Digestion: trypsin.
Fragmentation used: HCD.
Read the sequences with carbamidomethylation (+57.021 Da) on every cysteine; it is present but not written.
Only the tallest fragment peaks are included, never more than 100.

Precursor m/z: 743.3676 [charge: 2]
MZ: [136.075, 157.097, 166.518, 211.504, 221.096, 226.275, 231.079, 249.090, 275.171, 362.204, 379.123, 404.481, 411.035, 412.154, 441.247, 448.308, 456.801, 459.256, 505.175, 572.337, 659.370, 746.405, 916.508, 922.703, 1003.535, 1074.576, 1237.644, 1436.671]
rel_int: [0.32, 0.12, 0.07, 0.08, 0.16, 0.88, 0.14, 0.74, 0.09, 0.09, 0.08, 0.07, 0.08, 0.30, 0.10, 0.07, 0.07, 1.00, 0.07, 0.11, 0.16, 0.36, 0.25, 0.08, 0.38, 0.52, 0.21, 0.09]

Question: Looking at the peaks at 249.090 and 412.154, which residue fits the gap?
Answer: Observed 163.064, residue mass 163.063, matched to tyrosine (Y).

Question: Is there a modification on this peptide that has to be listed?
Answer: Yes, the peptide is modified: oxidation on M1.

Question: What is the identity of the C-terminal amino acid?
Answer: That is lysine (K).

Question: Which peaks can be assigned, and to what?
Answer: 275.17 y2 +QK, 362.20 y3 +S, 459.26 y4 +P, 572.34 y5 +L, 659.37 y6 +S, 746.41 y7 +S, 916.51 y9 +GL, 1003.54 y10 +S, 1074.58 y11 +A, 1237.64 y12 +Y, 249.09 b2 +M(ox)T, 412.15 b3 +Y, 441.25 y4-H2O, 231.08 b2-H2O, 221.10 a2, 136.08 immonium Y

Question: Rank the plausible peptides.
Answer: M(ox)TYASGLSSLPSQK [high]